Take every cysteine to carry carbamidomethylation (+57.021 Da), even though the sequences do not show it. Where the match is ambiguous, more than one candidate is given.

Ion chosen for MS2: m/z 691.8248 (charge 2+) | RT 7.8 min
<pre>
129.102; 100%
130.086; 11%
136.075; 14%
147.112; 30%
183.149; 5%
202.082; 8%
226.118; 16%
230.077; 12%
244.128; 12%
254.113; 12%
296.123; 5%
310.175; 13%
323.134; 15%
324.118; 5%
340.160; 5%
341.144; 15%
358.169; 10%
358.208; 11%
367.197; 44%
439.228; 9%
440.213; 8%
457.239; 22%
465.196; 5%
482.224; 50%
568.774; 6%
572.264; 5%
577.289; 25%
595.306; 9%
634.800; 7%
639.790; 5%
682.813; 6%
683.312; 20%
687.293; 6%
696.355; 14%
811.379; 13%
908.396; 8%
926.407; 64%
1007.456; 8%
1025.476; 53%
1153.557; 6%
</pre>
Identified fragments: 147.112 is y1; 310.175 is y2; 367.197 is y3; 482.224 is y4; 595.306 is y5; 696.355 is y6; 811.379 is y7; 926.407 is y8; 1025.476 is y9; 577.289 is y10++; 634.800 is y11++; 230.077 is b2; 358.169 is b3; 457.239 is b4; 572.264 is b5; 687.293 is b6; 129.102 is y1-H2O; 130.086 is y1-NH3; 465.196 is y4-NH3; 908.396 is y8-H2O; 1007.456 is y9-H2O; 568.774 is y10-NH3++; 340.160 is b3-H2O; 341.144 is b3-NH3; 439.228 is b4-H2O; 440.213 is b4-NH3; 202.082 is a2; 682.813 is precursor-H2O++; 683.312 is precursor-NH3++; 244.128 is internal DK; 136.075 is Imm-Y
Potential peptides:
* NDKVDDTLN(deam)GYK: 99%
Modified residues: deamidation on N9
Theoretical neutral mass: 1381.6361 Da
Bond coverage: 11 of 11
Measured neutral mass: 1381.635 Da
Order taken from the database: none

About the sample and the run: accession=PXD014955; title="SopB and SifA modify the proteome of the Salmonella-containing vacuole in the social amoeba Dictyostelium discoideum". Species listed for the study: Dictyostelium discoideum and Salmonella enterica subsp. enterica serovar Typhimurium str. 14028S. Enzyme: trypsin. Run on Q Exactive, fragmented with HCD.